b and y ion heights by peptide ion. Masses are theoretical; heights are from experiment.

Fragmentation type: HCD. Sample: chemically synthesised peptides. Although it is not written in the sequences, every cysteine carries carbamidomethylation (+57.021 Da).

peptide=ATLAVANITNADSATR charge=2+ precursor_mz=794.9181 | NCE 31
173.09 129 b2+
175.12 182 y1+
276.17 66 y2+
286.18 491 b3+
347.20 61 y3+
357.21 999 b4+
418.20 4 y8++
434.24 502 y4+
456.28 219 b5+
527.32 69 b6+
531.76 4 y10++
549.26 122 y5+
620.30 149 y6+
641.36 37 b7+
734.34 210 y7+
754.45 54 b8+
835.39 747 y8+
948.47 210 y9+
1062.52 451 y10+
1133.55 769 y11+
1232.62 256 y12+
1303.66 96 y13+
1416.74 16 y14+

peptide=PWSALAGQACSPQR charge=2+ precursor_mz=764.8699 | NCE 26
175.12 43 y1+
284.14 458 b2+
303.18 5 y2+
371.17 195 b3+
400.23 139 y3+
442.21 294 b4+
487.26 127 y4+
487.73 6 y9++
544.27 7 y10++
555.29 267 b5+
579.79 13 y11++
623.30 19 y12++
626.33 265 b6+
647.29 163 y5+
683.35 31 b7+
716.34 76 y13++
718.33 266 y6+
811.41 73 b8+
846.39 140 y7+
882.45 66 b9+
903.41 999 y8+
974.45 898 y9+
1042.48 40 b10+
1087.53 350 y10+
1129.51 47 b11+
1158.57 220 y11+
1245.60 733 y12+
1354.62 19 b13+
1431.68 57 y13+

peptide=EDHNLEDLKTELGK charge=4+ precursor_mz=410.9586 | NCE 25
147.11 227 y1+
159.11 26 y3++
204.13 192 y2+
245.08 47 b2+
274.16 17 y5++
317.22 160 y3+
338.21 150 y6++
382.14 19 b3+
382.55 40 y10+++
394.75 497 y7++
446.26 69 y4+
452.26 999 y8++
466.25 29 y12+++
496.18 85 b4+
504.59 83 y13+++
516.78 250 y9++
547.31 411 y5+
573.32 32 y10++
609.26 60 b5+
630.35 16 y11++
675.40 220 y6+

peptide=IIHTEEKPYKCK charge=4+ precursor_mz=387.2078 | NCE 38
147.11 134 y1+
307.14 999 y2+
348.18 330 y5++
364.23 45 b3+
412.23 36 y6++
435.24 449 y3+
440.55 150 y10+++
476.75 34 y7++
591.79 134 y9++
598.30 379 y4+
660.32 49 y10++
695.35 997 y5+
823.45 103 y6+
952.49 68 y7+
1081.53 23 y8+
1182.58 32 y9+

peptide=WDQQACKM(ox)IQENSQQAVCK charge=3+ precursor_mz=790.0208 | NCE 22
147.11 20 y1+
302.11 30 b2+
307.14 95 y2+
406.21 36 y3+
430.17 25 b3+
459.20 8 b7++
467.72 5 y8++
477.25 38 y4+
532.25 5 y9++
532.72 21 b8++
558.23 24 b4+
589.26 24 b9++
596.27 12 y10++
605.31 25 y5+
629.27 28 b5+
652.82 6 y11++
653.29 35 b10++
717.81 34 b11++
733.37 24 y6+
774.83 20 b12++
789.30 14 b6+
790.38 999 y13++
818.35 12 b13++
820.40 42 y7+
870.40 40 y14++
882.38 7 b14++
905.92 59 y15++
917.39 22 b7+
934.44 61 y8+
946.41 10 b15++
969.95 31 y16++
981.93 11 b16++
1031.46 10 b17++
1033.97 22 y17++
1063.48 70 y9+
1091.49 34 y18++
1111.47 7 b18++
1177.51 18 b9+
1191.54 35 y10+
1304.63 4 y11+
1305.57 9 b10+

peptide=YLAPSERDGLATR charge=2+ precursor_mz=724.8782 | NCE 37
175.12 906 y1+
277.15 913 b2+
348.19 141 b3+
394.72 286 y7++
517.31 999 y5+
551.29 344 y10++
551.78 127 b10++
586.80 275 y11++
587.30 79 b11++
632.34 218 y6+
643.35 144 y12++
932.45 418 b8+
989.47 160 b9+
1173.59 85 b11+
1274.64 78 b12+

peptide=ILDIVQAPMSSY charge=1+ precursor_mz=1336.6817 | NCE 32
182.08 33 y1+
227.18 64 b2+
269.11 34 y2+
342.20 783 b3+
356.15 74 y3+
455.29 256 b4+
487.19 25 y4+
554.35 163 b5+
584.24 999 y5+
655.28 368 y6+
682.41 106 b6+
753.45 241 b7+
783.33 30 y7+

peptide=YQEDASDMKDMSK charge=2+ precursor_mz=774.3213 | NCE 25
234.14 90 y2+
292.13 755 b2+
365.19 194 y3+
421.17 162 b3+
480.21 76 y4+
536.20 171 b4+
607.24 61 b5+
628.76 272 y11++
692.79 232 y12++
739.35 173 y6+
854.37 74 y7+
941.41 365 y8+
1012.44 341 y9+
1127.47 266 y10+
1183.46 159 b10+
1256.51 999 y11+
1314.50 73 b11+

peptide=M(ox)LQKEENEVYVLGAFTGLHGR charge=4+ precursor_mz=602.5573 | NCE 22
232.14 24 y2+
261.13 31 b2+
320.68 13 y6++
343.53 5 y10+++
369.20 28 y3+
376.55 18 y11+++
388.19 17 b6++
389.19 23 b3+
394.21 36 y7++
429.73 42 y8++
430.90 127 y12+++
445.21 51 b7++
458.24 532 y9++
463.93 46 y13+++
482.28 7 y4+
509.73 538 b8++
514.79 506 y10++
539.30 45 y5+
544.95 12 y15+++
559.26 316 b9++
564.32 374 y11++
640.35 35 y6+
640.79 222 b10++
645.85 999 y12++
673.68 22 y18+++
690.33 152 b11++
695.39 169 y13++
716.37 51 y19+++
746.87 49 b12++
754.06 10 y20+++
759.91 32 y14++
775.37 37 b6+
775.38 37 b13++
787.42 29 y7+
810.90 9 b14++
816.93 15 y15++
858.46 10 y8+
889.41 17 b7+
915.48 31 y9+
1018.45 109 b8+
1028.56 18 y10+
1117.52 66 b9+
1280.58 15 b10+

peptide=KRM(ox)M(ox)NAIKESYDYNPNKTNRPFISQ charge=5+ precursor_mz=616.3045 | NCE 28
147.08 999 y1+
234.11 304 y2+
382.68 39 b6++
439.22 97 b7++
500.57 108 b12+++
503.27 49 b8++
567.79 67 b9++
591.31 60 y5+
592.94 100 b14+++
611.31 157 b10++
651.35 193 y11++
708.37 110 y12++
734.36 277 y18+++
750.35 174 b12++
772.05 107 y19+++
831.88 138 b13++
888.91 186 b14++
972.47 73 y16++

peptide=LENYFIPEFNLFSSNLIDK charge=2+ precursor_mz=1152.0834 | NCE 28
147.11 12 y1+
243.13 49 b2+
262.14 38 y2+
357.18 140 b3+
375.22 20 y3+
520.24 124 b4+
602.35 20 y5+
667.31 301 b5+
689.38 28 y6+
762.39 80 y13++
776.41 81 y7+
780.39 200 b6+
818.93 24 y14++
923.48 51 y8+
1036.57 43 y9+
1150.61 60 y10+
1297.68 53 y11+
1426.72 21 y12+
1523.77 999 y13+
1636.86 95 y14+
1783.93 27 y15+

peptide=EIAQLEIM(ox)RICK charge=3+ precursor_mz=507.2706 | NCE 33
147.11 141 y1+
243.13 286 b2+
288.67 17 y4++
307.14 268 y2+
362.19 53 y5++
418.73 249 y6++
420.23 41 y3+
483.25 409 y7++
539.79 999 y8++
555.31 15 b5+
576.33 108 y4+
603.82 225 y9++
607.33 314 b10++
639.34 732 y10++
695.88 15 y11++
723.36 164 y5+
836.45 178 y6+
965.49 177 y7+
1078.57 127 y8+

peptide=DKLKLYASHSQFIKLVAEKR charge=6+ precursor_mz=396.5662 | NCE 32
175.12 729 y1+
244.13 279 b2+
252.15 139 y4++
301.68 263 y5++
303.21 762 y2+
357.21 232 b3+
358.23 268 y6++
422.27 328 y7++
424.56 65 b11+++
432.26 356 y3+
485.31 75 b4+
485.95 107 y12+++
503.29 999 y4+
514.96 87 y13+++
528.80 94 b9++
538.64 221 y14+++
552.35 143 y9++
572.31 99 b10++
602.36 783 y5+
659.90 157 y11++
709.88 117 b12++
715.45 522 y6+
728.43 67 y12++
843.54 146 y7+